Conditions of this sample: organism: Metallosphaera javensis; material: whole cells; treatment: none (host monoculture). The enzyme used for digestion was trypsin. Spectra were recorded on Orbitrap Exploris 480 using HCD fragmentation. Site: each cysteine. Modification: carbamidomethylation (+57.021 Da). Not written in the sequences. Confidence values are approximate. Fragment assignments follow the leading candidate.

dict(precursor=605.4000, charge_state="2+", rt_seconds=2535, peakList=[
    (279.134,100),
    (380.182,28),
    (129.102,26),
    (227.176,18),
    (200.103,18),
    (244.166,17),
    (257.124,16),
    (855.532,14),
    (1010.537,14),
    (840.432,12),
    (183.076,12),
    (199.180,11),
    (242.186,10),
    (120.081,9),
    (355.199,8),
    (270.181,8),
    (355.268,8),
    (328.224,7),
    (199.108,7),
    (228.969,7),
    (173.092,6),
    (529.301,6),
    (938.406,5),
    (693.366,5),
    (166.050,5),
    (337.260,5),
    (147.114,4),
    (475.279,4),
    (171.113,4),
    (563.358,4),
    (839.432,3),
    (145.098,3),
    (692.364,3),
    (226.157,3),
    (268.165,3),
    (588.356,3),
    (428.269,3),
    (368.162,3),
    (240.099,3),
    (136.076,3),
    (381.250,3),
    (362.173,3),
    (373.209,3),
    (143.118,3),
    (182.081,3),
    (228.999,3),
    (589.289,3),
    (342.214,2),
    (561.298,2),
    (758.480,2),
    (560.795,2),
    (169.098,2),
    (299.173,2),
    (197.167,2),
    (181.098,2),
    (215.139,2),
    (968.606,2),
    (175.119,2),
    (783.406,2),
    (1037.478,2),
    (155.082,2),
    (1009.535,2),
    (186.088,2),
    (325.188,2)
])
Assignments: 129.102 (y1-H2O); 855.532 (y8); 242.186 (b2); 355.268 (b3); 337.260 (b3-H2O); 147.114 (y1); 475.279 (y4); 428.269 (y8++); 758.480 (y7); 968.606 (y9)
Candidate: LKLPAVITVQK
ID confidence: 0.90
Matched intensity: 16%
Cleavages seen: 5 of 10
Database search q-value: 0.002
Order not fixed by the main ion series: L1-K2, A5-I7, T8-Q10